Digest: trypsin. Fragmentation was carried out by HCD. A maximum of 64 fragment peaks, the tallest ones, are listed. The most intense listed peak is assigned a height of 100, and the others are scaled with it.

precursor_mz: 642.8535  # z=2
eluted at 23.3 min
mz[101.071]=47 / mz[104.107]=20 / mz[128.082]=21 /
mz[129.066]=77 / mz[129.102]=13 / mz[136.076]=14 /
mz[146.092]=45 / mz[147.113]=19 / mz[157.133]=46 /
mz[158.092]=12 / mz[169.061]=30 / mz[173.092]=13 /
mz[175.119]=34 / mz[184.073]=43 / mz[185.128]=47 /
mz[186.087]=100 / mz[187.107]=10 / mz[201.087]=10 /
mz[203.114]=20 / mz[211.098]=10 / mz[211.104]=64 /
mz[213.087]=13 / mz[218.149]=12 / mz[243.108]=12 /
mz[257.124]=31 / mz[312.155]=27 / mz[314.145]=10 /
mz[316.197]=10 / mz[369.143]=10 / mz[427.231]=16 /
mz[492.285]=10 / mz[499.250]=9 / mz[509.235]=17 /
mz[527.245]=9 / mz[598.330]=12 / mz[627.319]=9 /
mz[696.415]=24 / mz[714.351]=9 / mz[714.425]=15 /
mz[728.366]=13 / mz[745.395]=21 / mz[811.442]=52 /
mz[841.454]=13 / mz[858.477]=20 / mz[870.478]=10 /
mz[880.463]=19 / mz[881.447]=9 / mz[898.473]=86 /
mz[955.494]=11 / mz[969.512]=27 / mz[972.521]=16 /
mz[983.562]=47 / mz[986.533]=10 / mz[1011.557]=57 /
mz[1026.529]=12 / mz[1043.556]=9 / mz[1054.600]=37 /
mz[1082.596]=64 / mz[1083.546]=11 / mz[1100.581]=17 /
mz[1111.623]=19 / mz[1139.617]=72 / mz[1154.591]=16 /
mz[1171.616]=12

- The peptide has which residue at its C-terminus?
  Residue: glutamine (Q).

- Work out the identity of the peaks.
  745.395: y7
858.477: y8
986.533: y9
1100.581: y10
1171.616: y11
185.128: b2
427.231: b4
696.415: b6
129.066: y1-18
186.087: y2-18
257.124: y3-18
728.366: y7-17
841.454: y8-17
969.512: y9-17
1083.546: y10-17
1154.591: y11-17
880.463: b8-17
157.133: a2
101.071: Q immonium

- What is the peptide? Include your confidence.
  1. IANQIRNSIAGQ	0.99

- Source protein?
  Vitellogenin-2 (VTG2, P02845, Gallus gallus), residues 768 to 779; number of other genes with the same peptide: 1.

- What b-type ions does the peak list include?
  b2, b4 and b6.

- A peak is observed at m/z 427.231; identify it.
  At m/z 427.231: b4, corresponding to the first 4 residues (IANQ), charge 1+.